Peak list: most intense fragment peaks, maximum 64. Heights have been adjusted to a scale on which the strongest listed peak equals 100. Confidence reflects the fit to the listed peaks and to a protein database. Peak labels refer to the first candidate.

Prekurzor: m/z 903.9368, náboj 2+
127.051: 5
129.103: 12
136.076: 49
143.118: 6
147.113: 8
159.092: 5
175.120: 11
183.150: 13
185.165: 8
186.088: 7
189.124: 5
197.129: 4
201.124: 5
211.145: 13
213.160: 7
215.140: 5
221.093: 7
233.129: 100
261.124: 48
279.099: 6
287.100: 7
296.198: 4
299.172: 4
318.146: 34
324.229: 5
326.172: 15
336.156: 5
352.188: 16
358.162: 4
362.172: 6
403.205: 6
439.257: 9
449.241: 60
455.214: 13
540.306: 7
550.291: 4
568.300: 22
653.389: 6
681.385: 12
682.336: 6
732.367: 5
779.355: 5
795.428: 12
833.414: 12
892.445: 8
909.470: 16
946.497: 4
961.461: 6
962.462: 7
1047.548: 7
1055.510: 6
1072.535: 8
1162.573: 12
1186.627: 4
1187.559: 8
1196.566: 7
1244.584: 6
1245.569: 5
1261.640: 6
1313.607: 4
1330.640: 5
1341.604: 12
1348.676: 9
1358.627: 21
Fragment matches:
ion	m/z
y(2)	189.124
y(3)	352.188
y(4)	449.241
b(2)	211.145
b(3)	324.229
b(4)	439.257
b(5)	568.300
b(6)	681.385
b(7)	795.428
b(8)	909.470
b(9)	1072.535
b(10)	1187.559
b(11)	1244.584
b(12)	1358.627
b(5)-H2O	550.291
b(8)-NH3	892.445
b(9)-NH3	1055.510
b(12)-NH3	1341.604
a(2)	183.150
a(5)	540.306
a(6)	653.389
a(12)	1330.640
int DGN	287.100
int PYG	318.146
int PLD	326.172
int LDE	358.162
int PLDE	455.214
imm Y	136.076
Putative IDs: {"LPLDELNNYDGNPYGL": "high"}
Modified residues: none
Error: +6.6 ppm
Bond coverage: 13 of 15
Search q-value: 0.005
Precursor neutral mass: 1805.859 Da
Residues whose order the peaks leave open: L1-P2, G15-L16

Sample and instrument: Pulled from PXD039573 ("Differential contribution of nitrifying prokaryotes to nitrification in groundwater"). Conditions of this sample: material: groundwater filter biomass (0.2 µm); setting: karstic carbonate rock aquifer groundwater; extract: phenol-chloroform protein extract, in-gel tryptic digest. The protein sample was treated with trypsin for digestion. The instrument in this experiment was Q Exactive HF; ions were fragmented by HCD.